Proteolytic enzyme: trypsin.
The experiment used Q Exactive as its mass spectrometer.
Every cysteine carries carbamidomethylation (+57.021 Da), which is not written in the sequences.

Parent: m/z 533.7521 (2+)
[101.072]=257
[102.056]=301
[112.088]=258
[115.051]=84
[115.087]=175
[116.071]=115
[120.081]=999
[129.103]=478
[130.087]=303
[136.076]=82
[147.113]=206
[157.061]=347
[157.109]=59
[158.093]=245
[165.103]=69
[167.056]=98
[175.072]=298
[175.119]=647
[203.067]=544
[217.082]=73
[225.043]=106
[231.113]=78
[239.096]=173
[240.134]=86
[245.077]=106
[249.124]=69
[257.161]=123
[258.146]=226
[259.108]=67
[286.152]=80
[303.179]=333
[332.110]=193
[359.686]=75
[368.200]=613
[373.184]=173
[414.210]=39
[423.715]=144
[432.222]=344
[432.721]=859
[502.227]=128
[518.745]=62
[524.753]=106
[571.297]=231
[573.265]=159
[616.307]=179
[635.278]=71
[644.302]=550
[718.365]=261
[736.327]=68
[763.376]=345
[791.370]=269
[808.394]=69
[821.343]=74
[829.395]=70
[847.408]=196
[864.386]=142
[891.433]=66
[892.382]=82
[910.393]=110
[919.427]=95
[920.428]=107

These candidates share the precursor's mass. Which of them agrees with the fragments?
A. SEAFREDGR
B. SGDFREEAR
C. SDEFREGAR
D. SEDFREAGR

C, which is SDEFREGAR.

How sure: 99%
Labelled peaks:
- Imm-E, 102.056
- Imm-R-NH3, 112.088
- Imm-F, 120.081
- y1-H2O, 157.109
- y1-NH3, 158.093
- a2, 175.072
- y1, 175.119
- b2, 203.067
- internal-DE-CO, 217.082
- internal-DE, 245.077
- y3-NH3, 286.152
- y3, 303.179
- b3, 332.110
- y6-NH3 2+, 359.686
- y6 2+, 368.200
- y4-H2O, 414.210
- y7-H2O 2+, 423.715
- y4, 432.222
- y7 2+, 432.721
- y5-NH3, 571.297
- b5, 635.278
- y6-NH3, 718.365
- b7, 821.343
- y7-NH3, 847.408
- a8, 864.386
- b8, 892.382